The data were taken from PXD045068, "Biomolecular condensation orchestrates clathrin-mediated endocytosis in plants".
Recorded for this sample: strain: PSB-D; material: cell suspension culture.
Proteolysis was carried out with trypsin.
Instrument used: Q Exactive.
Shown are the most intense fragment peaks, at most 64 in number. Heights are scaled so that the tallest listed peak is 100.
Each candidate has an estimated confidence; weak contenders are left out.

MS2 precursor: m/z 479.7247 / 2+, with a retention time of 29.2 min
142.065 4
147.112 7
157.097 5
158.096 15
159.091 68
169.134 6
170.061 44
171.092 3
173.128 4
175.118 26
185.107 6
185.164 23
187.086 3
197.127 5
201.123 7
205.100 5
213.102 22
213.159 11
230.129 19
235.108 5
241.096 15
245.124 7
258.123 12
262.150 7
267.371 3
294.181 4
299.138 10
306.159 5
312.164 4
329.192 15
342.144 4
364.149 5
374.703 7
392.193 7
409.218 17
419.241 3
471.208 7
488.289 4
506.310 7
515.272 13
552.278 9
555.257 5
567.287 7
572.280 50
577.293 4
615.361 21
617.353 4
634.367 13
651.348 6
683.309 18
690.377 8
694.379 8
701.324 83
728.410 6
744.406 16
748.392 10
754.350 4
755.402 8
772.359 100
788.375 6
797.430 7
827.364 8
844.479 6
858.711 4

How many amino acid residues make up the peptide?
Its length is 7 residues.

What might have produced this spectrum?
WAEYFSR
Probability correct: 99%

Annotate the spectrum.
immonium W	159.091
y1	175.118
a2	230.129
FS internal	235.108
y2-NH3	245.124
b2	258.123
y2	262.150
AEY internal	364.149
y3-NH3	392.193
y3	409.218
prec-NH3++	471.208
y4-NH3	555.257
y4	572.280
y5-H2O	683.309
y5	701.324
y6-H2O	754.350
y6	772.359

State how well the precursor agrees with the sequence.
Using the theoretical m/z of 479.7245, one obtains an error of +0.4 ppm.

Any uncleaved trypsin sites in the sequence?
It has none.